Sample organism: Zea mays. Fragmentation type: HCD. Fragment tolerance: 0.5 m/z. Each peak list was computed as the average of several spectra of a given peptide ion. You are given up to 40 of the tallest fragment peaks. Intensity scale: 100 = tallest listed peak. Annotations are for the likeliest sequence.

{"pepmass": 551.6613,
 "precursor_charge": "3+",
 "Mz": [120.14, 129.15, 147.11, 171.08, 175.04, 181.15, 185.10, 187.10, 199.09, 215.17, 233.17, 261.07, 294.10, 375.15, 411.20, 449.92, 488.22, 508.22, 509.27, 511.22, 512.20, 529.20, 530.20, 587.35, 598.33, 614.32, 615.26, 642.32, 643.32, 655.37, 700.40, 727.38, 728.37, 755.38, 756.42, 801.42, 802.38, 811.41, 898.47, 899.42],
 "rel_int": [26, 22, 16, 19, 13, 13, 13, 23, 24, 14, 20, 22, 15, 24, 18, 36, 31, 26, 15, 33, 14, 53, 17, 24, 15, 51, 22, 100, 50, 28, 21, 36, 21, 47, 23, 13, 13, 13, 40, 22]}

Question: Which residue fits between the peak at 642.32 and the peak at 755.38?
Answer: The spacing comes out at 113.06. That corresponds to leucine or isoleucine (L/I), residue mass 113.08.

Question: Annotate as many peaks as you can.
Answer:
m/z 147.11: y1
m/z 261.07: y2
m/z 375.15: y3
m/z 488.22: y4
m/z 587.35: y5
m/z 294.10: y5++
m/z 700.40: y6
m/z 801.42: y7
m/z 898.47: y8
m/z 449.92: y8++
m/z 529.20: b5
m/z 642.32: b6
m/z 755.38: b7
m/z 411.20: b4-NH3
m/z 511.22: b5-H2O
m/z 614.32: a6
m/z 129.15: a1 or y1-H2O
m/z 530.20: b5 iso1
m/z 643.32: b6 iso1
m/z 756.42: b7 iso1
m/z 899.42: y8 iso1

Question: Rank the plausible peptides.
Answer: {"RGDVTILPTLVINNK": "confident"}

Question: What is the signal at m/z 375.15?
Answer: At m/z 375.15: y3, corresponding to the last 3 residues (NNK), charge 1+.

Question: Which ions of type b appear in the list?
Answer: b5, b6 and b7.

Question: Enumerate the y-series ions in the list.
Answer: y1, y2, y3, y4, y5, y6, y7 and y8.